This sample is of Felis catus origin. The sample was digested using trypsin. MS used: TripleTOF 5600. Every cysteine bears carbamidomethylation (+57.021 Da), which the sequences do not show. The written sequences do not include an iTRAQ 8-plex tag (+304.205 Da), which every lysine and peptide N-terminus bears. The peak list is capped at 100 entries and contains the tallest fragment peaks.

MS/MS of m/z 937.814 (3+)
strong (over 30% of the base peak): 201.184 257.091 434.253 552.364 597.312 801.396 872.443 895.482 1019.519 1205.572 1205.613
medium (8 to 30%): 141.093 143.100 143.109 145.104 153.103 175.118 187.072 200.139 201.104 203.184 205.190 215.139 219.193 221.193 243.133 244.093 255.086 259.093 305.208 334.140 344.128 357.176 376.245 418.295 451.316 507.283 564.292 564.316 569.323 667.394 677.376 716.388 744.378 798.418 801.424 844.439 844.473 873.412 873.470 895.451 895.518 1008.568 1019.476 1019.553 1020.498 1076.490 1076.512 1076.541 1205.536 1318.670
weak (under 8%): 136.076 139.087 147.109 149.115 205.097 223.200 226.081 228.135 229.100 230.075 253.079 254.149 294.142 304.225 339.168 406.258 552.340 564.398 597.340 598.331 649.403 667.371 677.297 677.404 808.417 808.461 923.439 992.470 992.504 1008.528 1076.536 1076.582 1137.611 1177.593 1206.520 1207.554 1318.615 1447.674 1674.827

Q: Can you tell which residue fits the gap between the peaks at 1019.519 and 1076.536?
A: A difference of 57.017 is observed; it matches glycine (G), residue mass 57.021.

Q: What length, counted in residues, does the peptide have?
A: Number of residues: 19.

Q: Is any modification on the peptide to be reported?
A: No, none.

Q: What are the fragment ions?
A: y1 +K 451.316, y2 +T 552.364, y3 +D 667.394, y5 +PM 895.482, y6 +L 1008.568, y7 +E 1137.611, b1 +E 434.253, b2 +Y 597.312, b3 +F 744.378, b4 +G 801.396, b5 +A 872.443, b6 +F 1019.519, b7 +G 1076.536, b8 +E 1205.572, b9 +I 1318.670, b12 +ENI 1674.827, a1 406.258, a2 569.323, a3 716.388, int. GE 187.072, int. NI-CO 200.139, int. PM-CO 201.104, int. FG 205.097, int. EI-CO 215.139, int. EN-H2O 226.081, int. NI 228.135, int. PM 229.100, int. EI 243.133, int. EN 244.093, int. FGE 334.140, int. IEN-H2O 339.168, int. PMD 344.128, int. IEN 357.176, Imm-Y 136.076

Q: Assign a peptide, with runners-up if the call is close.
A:
1) EYFGAFGEIENIELPMDTK | confident, 99%